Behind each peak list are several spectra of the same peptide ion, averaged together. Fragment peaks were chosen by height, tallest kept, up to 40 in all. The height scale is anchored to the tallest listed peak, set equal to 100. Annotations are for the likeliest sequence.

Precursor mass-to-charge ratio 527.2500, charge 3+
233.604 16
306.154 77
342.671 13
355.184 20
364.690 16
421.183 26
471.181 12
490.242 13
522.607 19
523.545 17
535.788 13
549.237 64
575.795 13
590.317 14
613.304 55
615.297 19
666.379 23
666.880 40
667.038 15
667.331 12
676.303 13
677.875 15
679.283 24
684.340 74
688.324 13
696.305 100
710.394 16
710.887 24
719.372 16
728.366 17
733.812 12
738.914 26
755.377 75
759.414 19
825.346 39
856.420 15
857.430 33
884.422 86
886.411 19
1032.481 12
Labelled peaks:
306.154,y2
342.671,b6^2+
421.183,y3
549.237,y4
613.304,b5
679.283,y5-NH3
684.340,b6
696.305,y5
733.812,y12^2+
755.377,b7
825.346,y6
856.420,a8
884.422,b8
Proposed peptide: LMRPDAAEFQDMR 0.99
Modified residues: none
Theoretical neutral mass: 1578.7283 Da
Intensity explained: 58%
Bond coverage: 8 of 12

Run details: Organism(s): Zea mays. The fragmentation method was CID.